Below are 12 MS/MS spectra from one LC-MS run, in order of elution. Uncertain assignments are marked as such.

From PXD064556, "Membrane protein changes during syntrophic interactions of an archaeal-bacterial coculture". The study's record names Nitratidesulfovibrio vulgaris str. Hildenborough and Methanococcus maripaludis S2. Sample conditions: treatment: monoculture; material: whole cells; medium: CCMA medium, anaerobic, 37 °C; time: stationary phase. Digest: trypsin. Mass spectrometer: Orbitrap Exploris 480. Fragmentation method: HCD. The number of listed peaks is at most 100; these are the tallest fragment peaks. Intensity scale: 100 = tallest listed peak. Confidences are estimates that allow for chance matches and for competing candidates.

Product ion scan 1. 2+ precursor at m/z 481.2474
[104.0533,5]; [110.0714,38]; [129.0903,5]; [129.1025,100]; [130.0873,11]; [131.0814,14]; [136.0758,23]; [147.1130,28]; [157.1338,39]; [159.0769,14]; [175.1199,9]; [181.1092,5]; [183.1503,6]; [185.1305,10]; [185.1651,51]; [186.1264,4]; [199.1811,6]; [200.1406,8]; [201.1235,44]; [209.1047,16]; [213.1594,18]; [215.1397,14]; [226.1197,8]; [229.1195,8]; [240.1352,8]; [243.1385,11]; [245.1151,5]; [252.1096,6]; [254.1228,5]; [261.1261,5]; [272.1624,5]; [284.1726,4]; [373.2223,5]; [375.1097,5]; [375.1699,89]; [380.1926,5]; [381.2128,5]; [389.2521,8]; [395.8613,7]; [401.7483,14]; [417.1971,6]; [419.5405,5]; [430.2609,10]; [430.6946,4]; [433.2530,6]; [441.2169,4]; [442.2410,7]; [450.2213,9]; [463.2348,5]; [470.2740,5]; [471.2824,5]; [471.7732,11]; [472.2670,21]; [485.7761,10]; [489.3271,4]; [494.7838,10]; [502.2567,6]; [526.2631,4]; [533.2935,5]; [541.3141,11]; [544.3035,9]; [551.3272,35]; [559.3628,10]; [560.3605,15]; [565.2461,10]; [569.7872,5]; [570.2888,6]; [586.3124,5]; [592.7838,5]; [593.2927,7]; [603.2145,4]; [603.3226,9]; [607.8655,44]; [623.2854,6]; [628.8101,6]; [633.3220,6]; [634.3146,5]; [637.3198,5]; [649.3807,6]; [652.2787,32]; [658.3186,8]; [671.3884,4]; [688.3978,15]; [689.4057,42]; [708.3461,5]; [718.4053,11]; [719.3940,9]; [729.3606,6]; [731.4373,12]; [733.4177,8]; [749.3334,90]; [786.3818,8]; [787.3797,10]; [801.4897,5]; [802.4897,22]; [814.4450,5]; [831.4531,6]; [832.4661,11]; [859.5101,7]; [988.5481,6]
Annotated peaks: 147.1130 (y1); 450.2213 (y4); 565.2461 (y5); 652.2787 (y6); 749.3334 (y7); 375.1699 (y7^2+); 213.1594 (b2); 129.1025 (y1-18); 130.0873 (y1-17); 185.1651 (a2)
Interpretation: LVPSDSSEK
Estimated probability: 0.85
Could also be: something else 0.15
Mass error: +4.0 ppm; Protein match: SSD domain-containing protein (MMP1022, Q6LYG9); Neutral mass: 960.480 Da

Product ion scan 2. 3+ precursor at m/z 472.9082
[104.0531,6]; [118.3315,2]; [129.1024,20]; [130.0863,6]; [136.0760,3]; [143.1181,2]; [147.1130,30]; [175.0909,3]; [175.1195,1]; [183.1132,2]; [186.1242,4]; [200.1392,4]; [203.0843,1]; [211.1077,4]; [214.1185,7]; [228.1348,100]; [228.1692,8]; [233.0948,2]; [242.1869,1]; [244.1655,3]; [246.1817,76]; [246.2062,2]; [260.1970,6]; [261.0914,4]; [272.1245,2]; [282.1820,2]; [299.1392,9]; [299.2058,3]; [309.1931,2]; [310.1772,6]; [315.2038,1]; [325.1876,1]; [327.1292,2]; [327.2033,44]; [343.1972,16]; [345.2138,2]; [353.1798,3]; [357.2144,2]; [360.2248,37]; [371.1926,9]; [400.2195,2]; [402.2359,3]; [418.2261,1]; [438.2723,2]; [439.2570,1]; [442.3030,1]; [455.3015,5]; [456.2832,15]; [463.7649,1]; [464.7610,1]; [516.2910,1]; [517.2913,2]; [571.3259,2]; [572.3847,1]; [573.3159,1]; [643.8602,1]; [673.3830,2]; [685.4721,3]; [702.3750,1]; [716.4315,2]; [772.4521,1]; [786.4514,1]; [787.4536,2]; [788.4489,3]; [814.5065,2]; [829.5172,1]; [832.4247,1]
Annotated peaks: no ion series assigned
Interpretation: unidentified
Neutral mass: 1415.703 Da

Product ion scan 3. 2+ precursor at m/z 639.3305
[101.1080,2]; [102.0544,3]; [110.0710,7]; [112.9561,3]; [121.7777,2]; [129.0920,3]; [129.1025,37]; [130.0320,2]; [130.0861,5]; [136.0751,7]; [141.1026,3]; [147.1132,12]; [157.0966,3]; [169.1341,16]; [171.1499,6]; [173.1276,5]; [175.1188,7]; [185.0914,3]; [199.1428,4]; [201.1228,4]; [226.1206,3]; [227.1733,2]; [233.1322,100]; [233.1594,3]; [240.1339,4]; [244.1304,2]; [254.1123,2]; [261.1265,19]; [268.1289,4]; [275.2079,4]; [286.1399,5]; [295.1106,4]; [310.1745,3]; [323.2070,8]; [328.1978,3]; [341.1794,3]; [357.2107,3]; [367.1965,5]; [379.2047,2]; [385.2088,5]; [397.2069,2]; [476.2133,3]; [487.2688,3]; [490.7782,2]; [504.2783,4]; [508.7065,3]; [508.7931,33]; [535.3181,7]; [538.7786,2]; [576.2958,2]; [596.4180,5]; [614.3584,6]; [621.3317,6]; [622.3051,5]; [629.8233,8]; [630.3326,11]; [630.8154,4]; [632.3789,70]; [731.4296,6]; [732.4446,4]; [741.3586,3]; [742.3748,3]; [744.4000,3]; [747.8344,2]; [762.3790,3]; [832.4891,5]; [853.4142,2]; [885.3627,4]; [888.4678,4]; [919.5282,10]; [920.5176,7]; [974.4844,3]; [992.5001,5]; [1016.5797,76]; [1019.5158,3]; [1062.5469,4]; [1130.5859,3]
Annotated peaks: no ion series assigned
Interpretation: no confident match
Neutral mass: 1276.646 Da

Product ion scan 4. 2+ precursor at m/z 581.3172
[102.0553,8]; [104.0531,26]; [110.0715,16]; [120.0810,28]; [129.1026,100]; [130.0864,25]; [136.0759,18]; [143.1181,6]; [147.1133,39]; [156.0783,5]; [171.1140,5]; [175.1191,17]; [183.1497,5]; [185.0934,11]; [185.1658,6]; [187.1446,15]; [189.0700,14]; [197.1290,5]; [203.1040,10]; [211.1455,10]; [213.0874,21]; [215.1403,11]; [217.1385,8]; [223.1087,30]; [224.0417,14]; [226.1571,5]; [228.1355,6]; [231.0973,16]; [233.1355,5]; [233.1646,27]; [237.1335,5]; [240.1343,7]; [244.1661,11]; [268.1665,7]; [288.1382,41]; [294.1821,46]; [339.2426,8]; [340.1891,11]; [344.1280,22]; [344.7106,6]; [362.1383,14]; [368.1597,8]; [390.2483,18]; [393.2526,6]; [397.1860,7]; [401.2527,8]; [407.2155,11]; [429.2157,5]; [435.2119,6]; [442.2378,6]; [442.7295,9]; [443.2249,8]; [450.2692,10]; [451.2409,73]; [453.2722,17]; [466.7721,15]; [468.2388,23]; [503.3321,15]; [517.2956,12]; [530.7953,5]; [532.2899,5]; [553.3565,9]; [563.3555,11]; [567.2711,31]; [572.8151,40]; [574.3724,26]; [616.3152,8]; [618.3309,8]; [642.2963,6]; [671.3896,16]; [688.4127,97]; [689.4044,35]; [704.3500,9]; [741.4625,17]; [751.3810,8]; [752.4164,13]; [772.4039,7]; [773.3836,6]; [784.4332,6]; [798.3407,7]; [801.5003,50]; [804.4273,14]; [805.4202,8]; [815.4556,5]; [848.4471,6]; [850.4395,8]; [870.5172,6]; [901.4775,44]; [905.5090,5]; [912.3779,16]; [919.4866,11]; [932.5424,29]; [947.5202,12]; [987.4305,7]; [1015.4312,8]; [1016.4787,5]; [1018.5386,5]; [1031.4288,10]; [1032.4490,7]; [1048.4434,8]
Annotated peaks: 147.1133 (y1); 689.4044 (y6); 804.4273 (y7); 901.4775 (y8); 451.2409 (y8^2+); 129.1026 (y1-18); 130.0864 (y1-17); 671.3896 (y6-18); 442.2378 (y8-18^2+); 442.7295 (y8-17^2+); 233.1646 (a2); 102.0553 (immonium E); 120.0810 (immonium F)
Interpretation: FLPDGSELRK
Estimated probability: 0.75
Could also be: something else 0.25
Neutral mass: 1160.620 Da

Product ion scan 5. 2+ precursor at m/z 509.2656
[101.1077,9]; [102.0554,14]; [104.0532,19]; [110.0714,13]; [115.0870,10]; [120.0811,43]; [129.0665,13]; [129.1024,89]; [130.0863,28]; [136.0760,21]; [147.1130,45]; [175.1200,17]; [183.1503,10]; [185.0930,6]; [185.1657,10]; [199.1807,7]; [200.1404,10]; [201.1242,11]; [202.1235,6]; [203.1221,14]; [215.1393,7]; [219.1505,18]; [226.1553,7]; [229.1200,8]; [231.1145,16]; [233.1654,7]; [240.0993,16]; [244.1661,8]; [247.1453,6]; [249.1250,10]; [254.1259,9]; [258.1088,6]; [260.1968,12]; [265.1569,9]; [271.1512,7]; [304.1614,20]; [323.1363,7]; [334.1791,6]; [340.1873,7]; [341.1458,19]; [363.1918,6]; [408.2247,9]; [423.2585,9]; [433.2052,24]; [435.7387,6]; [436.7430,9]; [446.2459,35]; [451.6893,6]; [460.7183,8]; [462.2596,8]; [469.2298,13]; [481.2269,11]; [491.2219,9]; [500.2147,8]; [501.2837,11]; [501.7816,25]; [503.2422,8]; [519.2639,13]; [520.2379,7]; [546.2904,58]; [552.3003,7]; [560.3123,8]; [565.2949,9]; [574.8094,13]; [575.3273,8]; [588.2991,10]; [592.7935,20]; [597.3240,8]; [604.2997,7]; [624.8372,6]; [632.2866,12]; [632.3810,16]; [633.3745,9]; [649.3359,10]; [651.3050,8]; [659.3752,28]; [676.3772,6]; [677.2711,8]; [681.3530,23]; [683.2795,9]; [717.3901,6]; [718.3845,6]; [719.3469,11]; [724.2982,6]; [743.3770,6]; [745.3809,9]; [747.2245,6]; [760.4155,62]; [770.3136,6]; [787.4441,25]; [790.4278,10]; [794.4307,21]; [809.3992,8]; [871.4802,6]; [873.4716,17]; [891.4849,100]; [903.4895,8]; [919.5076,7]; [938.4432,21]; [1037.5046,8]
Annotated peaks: 175.1200 (y1); 304.1614 (y2); 433.2052 (y3); 546.2904 (y4); 659.3752 (y5); 760.4155 (y6); 258.1088 (b2); 435.7387 (y7-18^2+); 240.0993 (b2-18); 341.1458 (b3-18); 102.0554 (a1)
Interpretation: EQTLLEER
Estimated probability: 0.98
Mass error: +2.8 ppm; Protein match: Putative dinG ATP-dependent helicase (MMP1219, Q6LXX6); Neutral mass: 1016.517 Da

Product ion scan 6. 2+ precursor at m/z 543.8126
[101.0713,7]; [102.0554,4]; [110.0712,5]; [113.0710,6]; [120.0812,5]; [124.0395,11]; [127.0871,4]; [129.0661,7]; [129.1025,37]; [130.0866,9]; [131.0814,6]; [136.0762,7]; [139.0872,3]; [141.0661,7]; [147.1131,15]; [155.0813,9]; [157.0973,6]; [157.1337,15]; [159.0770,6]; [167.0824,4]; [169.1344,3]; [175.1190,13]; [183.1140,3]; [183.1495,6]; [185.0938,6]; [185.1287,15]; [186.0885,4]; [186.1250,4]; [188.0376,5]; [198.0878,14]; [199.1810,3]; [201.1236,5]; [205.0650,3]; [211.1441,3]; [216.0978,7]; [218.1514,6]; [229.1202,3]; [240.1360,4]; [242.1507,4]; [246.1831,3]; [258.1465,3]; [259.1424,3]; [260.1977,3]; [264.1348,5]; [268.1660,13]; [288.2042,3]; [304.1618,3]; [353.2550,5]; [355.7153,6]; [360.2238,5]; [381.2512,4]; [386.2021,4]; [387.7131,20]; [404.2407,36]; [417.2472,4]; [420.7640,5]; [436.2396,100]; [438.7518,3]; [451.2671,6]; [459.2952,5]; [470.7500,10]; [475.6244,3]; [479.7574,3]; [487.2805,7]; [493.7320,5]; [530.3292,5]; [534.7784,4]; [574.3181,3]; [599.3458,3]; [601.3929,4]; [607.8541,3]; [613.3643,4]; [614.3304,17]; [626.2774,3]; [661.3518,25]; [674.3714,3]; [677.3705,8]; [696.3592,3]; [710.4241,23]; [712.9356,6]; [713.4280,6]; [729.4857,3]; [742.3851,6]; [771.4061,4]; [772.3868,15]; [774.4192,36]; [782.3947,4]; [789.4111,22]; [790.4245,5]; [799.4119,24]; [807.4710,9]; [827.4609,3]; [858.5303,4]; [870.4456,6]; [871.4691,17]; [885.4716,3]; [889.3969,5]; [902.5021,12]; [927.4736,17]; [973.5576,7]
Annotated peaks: 147.1131 (y1); 246.1831 (y2); 360.2238 (y3); 459.2952 (y4); 574.3181 (y5); 661.3518 (y6); 789.4111 (y7); 902.5021 (y8); 185.1287 (b2); 129.1025 (y1-18); 130.0866 (y1-17); 771.4061 (y7-18); 772.3868 (y7-17); 386.2021 (y7-18^2+); 885.4716 (y8-17); 157.1337 (a2); 101.0713 (immonium Q)
Interpretation: ALIQSDVNVK
Estimated probability: 0.99
Mass error: +2.4 ppm; Protein match: Signal recognition particle 54 kDa protein (srp54, Q6LX03); Neutral mass: 1085.611 Da
Likely also present: IDEKLVLEK (2+, m/z 543.83): 229.1202 (b2); 601.3929 (y5); 729.4857 (y6); 858.5303 (y7); 973.5576 (y8)

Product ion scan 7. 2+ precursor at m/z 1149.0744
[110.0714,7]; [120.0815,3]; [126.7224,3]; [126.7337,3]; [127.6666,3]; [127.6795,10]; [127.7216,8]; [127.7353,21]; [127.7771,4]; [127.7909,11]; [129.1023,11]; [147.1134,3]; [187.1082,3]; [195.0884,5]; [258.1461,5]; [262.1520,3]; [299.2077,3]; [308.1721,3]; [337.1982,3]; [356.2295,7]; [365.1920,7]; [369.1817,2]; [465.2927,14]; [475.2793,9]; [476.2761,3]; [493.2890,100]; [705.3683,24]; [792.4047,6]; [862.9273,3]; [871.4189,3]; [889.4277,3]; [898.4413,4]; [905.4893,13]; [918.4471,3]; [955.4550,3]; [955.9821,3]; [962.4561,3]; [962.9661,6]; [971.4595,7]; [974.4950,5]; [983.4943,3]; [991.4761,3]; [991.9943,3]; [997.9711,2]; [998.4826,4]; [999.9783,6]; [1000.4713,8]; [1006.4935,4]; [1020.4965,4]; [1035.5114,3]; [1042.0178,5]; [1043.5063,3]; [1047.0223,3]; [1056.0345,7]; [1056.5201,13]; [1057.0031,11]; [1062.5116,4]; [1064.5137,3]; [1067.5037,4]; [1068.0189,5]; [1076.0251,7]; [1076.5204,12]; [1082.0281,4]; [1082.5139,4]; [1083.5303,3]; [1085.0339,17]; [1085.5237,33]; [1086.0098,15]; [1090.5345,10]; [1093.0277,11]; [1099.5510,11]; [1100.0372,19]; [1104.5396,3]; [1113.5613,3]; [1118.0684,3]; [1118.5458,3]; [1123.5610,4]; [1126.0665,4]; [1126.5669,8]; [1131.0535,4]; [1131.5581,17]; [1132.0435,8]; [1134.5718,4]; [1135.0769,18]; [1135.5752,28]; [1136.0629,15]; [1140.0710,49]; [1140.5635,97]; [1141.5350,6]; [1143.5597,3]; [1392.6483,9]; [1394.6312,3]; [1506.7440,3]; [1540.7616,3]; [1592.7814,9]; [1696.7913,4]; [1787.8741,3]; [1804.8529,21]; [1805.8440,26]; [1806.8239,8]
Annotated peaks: no ion series assigned
Interpretation: no peptide assigned
Neutral mass: 2296.134 Da

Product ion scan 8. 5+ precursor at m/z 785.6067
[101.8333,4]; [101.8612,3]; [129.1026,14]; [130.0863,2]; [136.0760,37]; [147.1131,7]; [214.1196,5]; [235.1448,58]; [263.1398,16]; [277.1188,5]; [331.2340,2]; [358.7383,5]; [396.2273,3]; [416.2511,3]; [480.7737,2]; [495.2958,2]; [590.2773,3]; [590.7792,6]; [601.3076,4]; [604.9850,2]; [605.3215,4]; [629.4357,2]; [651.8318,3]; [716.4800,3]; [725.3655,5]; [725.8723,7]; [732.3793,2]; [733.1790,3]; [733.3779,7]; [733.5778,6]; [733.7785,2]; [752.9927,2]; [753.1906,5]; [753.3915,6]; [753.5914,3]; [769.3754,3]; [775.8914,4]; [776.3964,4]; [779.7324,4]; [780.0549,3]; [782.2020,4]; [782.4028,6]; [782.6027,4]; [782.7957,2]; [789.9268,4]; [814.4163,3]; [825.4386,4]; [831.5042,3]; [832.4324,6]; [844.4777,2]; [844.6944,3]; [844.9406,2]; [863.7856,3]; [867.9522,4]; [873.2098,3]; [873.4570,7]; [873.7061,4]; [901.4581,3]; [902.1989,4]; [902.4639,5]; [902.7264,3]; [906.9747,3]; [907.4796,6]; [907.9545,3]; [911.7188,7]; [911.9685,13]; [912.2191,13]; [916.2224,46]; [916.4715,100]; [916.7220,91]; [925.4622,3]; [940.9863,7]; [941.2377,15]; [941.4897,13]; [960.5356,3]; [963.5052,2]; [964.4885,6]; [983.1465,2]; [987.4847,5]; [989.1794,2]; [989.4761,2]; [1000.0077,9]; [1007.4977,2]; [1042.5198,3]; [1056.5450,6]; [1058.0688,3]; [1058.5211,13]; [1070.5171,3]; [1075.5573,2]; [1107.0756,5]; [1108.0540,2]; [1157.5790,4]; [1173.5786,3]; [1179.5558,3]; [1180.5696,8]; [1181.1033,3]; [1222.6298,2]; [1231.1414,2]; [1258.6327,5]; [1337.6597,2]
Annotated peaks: no ion series assigned
Interpretation: not identified
Neutral mass: 3922.997 Da
Seems to contain ions of: VNVTVAAFSFSETAK (2+, m/z 785.91): 147.1131 (y1); 214.1196 (b2); 769.3754 (y7); 987.4847 (y9); 1058.5211 (y10); 1157.5790 (y11); 1258.6327 (y12)

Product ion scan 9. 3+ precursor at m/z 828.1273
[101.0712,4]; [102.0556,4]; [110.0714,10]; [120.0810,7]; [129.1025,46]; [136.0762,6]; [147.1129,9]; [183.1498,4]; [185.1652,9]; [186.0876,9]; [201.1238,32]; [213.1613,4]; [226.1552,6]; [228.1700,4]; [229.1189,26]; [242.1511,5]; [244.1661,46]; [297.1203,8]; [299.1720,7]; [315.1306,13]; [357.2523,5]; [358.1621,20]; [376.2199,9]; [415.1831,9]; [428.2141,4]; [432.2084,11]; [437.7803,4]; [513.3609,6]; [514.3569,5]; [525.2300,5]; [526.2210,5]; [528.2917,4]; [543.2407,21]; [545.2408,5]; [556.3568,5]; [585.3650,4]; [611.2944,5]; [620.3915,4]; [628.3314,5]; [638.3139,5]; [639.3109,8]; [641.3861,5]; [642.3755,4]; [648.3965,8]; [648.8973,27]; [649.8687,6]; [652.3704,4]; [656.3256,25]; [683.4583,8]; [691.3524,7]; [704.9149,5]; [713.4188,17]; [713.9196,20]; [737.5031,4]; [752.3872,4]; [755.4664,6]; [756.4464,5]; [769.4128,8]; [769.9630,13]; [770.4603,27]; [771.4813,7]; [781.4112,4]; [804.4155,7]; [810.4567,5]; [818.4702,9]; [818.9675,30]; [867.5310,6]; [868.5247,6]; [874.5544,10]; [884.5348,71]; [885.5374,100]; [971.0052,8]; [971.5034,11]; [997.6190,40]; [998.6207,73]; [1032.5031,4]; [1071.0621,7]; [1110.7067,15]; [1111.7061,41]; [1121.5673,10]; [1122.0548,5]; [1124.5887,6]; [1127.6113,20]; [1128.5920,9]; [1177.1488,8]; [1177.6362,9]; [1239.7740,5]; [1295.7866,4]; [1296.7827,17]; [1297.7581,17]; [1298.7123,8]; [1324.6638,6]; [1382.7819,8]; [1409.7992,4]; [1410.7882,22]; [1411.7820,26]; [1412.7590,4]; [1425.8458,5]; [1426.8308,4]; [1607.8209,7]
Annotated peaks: no ion series assigned
Interpretation: unknown
Neutral mass: 2481.360 Da
Seems to contain ions of: DLEGQLLGGSGLRIPK (2+, m/z 826.97): 147.1129 (y1); 229.1189 (b2); 244.1661 (y2); 357.2523 (y3); 358.1621 (b3); 415.1831 (b4); 543.2407 (b5); 656.3256 (b6); 683.4583 (y6); 769.4128 (b7); 884.5348 (y9); 997.6190 (y10); 1110.7067 (y11); 1295.7866 (y13)

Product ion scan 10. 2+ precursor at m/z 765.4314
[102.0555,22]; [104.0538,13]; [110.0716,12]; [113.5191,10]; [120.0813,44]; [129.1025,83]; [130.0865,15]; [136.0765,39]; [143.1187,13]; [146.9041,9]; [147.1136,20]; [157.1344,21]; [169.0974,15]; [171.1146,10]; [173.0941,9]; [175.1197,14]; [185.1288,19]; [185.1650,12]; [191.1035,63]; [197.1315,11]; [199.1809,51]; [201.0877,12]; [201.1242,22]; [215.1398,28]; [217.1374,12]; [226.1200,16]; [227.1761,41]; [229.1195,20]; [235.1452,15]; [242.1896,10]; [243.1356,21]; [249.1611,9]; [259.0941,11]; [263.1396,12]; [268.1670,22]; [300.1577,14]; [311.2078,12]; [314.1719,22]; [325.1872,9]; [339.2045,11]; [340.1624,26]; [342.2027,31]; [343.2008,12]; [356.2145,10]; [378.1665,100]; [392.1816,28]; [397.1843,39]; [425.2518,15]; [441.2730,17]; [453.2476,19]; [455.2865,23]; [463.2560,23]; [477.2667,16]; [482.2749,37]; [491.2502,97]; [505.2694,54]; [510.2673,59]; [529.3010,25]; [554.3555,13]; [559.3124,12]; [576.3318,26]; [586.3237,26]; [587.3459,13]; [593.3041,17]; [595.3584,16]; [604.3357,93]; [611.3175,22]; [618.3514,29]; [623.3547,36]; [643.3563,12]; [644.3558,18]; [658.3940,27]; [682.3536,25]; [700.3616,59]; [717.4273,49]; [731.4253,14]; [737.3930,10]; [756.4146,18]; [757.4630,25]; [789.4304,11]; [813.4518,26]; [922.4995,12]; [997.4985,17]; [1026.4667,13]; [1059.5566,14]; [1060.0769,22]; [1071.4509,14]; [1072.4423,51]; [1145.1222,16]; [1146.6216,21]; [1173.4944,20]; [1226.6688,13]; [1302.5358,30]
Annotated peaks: no ion series assigned
Interpretation: not identified
Neutral mass: 1528.848 Da

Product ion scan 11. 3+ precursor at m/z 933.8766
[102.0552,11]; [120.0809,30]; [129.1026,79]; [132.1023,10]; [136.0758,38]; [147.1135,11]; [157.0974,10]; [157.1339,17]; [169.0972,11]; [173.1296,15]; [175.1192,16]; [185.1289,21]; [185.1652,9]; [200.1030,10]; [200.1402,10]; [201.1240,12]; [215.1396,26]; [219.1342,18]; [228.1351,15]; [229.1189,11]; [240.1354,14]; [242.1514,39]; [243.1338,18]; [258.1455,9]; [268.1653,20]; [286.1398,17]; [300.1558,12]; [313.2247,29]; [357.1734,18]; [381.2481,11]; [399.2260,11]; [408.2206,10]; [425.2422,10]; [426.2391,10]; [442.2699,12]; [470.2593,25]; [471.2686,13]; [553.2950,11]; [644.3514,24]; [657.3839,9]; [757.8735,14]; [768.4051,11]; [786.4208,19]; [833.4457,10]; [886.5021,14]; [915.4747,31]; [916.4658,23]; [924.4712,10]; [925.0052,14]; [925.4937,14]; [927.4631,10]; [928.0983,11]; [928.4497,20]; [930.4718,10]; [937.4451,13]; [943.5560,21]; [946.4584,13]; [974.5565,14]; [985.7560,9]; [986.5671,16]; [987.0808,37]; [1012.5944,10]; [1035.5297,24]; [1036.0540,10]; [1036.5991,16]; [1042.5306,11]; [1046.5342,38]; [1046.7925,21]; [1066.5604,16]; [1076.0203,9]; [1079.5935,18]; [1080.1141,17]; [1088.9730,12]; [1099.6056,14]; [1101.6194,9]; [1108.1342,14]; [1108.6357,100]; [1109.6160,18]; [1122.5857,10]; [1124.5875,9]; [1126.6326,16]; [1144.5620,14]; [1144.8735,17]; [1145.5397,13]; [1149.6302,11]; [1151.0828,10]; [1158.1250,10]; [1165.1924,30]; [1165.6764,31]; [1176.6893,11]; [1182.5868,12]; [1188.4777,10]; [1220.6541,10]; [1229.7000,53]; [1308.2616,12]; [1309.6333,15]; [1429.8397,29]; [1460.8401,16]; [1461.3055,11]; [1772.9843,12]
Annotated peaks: no ion series assigned
Interpretation: unassigned
Neutral mass: 2798.608 Da

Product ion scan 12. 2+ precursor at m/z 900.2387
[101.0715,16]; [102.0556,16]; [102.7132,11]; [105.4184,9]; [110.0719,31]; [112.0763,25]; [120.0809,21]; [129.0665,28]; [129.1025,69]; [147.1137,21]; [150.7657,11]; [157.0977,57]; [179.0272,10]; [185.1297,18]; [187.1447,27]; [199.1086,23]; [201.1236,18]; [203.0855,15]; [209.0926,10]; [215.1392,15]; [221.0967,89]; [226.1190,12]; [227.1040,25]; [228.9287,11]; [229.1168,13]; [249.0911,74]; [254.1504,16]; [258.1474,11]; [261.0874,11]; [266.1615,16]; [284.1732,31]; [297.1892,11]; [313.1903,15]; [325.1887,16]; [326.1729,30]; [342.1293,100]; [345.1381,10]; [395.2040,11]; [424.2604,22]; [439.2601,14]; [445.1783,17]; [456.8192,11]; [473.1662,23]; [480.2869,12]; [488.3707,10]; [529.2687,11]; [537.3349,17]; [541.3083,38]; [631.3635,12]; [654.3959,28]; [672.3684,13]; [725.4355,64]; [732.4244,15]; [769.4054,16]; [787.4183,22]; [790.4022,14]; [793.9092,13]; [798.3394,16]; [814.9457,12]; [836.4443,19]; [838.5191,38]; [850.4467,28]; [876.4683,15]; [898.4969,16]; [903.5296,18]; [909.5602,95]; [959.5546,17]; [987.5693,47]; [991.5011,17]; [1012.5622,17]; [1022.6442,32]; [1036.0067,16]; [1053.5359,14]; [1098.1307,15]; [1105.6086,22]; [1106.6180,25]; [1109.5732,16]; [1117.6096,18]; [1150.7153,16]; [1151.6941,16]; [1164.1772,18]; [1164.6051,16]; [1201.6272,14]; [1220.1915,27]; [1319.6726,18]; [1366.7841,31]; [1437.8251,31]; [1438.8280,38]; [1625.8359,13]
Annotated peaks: no ion series assigned
Interpretation: no reliable match
Neutral mass: 1798.463 Da